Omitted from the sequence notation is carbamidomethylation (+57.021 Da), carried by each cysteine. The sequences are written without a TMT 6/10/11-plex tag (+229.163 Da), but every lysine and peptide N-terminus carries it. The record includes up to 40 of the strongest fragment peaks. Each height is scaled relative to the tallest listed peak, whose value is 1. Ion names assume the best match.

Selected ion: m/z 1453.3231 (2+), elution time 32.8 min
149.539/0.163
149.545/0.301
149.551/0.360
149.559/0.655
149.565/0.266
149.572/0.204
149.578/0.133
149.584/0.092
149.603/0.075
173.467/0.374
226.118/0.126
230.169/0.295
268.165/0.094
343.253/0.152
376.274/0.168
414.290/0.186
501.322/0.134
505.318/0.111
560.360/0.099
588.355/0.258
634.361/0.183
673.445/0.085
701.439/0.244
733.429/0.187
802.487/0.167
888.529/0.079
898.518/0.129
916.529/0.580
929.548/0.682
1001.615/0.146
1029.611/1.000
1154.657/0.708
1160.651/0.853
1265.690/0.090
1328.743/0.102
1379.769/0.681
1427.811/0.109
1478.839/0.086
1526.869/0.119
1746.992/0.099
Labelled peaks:
* 376.274 = y1
* 505.318 = y2
* 634.361 = y3
* 733.429 = y4
* 929.548 = y6
* 1154.657 = y8
* 1379.769 = y10
* 1478.839 = y11
* 343.253 = b1
* 414.290 = b2
* 501.322 = b3
* 588.355 = b4
* 701.439 = b5
* 802.487 = b6
* 916.529 = b7
* 1029.611 = b8
* 1160.651 = b9
* 1328.743 = b11
* 1427.811 = b12
* 1526.869 = b13
* 1265.690 = y9-NH3
* 898.518 = b7-H2O
* 560.360 = a4
* 673.445 = a5
* 888.529 = a7
* 1001.615 = a8
* 226.118 = int. PQ
* 268.165 = int. PAV
* 230.169 = intact tag
Putative peptide: IASSITNLMPAVVPQPQPVVEEK [99%]
Modifications: only the fixed ones
Elemental formula: C125[13C]8H223N29[15N]2O38S
Precursor error: -2.9 ppm
Share of listed intensity explained: 74%
Protein match: Putative high mobility group protein (CTHT_0060550, G0SF24)
Residues: 102-124
Species: Chaetomium thermophilum
Precursor neutral mass: 2904.632 Da
Order taken from the database: P10-A11, P14-Q15, P16-Q17, P18-V19

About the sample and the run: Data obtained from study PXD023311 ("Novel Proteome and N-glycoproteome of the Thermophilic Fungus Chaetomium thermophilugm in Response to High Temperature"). The biological source of the sample is Thermochaetoides thermophila. Sample conditions: strain: CGMCC 3.17990; material: mycelium; medium: CCM medium; time: 3 days growth; temperature: 30, 50 and 55 °C mixed in one TMT set; fraction: 15. enzyme=trypsin. Precursors were fragmented using HCD; instrument: Q Exactive Plus.